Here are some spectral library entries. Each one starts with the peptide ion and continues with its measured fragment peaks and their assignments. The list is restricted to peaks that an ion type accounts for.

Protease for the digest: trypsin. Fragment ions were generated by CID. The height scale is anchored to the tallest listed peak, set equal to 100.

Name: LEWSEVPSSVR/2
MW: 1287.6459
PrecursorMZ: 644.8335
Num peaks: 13
86.10 48 immonium L/I
112.09 10 immonium R-17
159.09 36 immonium W
215.14 23 a2
243.13 42 b2
361.22 10 y3
516.24 24 b4
523.76 48 y9^2+
545.30 100 y5
744.36 29 b6
773.41 20 y7
860.45 45 y8
1046.52 27 y9
Confidence: 95%

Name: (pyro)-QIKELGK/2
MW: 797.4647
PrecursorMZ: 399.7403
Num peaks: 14
84.08 79 immonium K-17
86.10 11 immonium L/I
101.11 11 immonium K
129.10 100 y1-18
130.08 14 y1-17
147.11 17 y1
197.13 7 a2
204.13 16 y2
317.22 20 y3
353.22 16 b3
428.25 4 y4-18
446.26 8 y4
482.26 10 b4
595.33 7 b5
Confidence: 95%